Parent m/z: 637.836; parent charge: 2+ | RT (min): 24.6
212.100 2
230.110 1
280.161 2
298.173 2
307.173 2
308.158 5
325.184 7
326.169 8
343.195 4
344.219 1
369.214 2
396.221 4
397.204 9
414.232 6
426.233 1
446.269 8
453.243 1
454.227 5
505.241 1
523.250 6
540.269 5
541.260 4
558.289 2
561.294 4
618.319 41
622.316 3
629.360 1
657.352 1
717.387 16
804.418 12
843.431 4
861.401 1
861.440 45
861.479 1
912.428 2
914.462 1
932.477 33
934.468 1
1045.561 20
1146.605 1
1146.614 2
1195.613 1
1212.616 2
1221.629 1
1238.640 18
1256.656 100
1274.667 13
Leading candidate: QTLAGSVGDTVAR, 99%
Matched intensity: 63%; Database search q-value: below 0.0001; From protein: Autotransporter protein (CCNA_00290, A0A0H3C5K7); Position in protein: 1014-1026; Taxon: Caulobacter vibrioides
Matched peaks:
212.100 b2-H2O
230.110 b2
325.184 b3-H2O
326.169 b3-NH3
343.195 b3
396.221 b4-H2O
397.204 b4-NH3
414.232 b4
446.269 y4
453.243 b5-H2O
454.227 b5-NH3
540.269 b6-H2O
541.260 b6-NH3
558.289 b6
561.294 y5
618.319 y6
629.360 a7
657.352 b7
717.387 y7
804.418 y8
843.431 y9-H2O
861.440 y9
912.428 b10-H2O
914.462 y10-H2O
932.477 y10
1045.561 y11
1146.614 y12
1274.667 precursor

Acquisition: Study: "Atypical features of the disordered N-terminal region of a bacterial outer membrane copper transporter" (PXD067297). The sample was taken from Caulobacter vibrioides NA1000. The sample: strain: NA1000; medium: PYE. Proteolysis: trypsin. Instrument for these spectra: timsTOF Pro.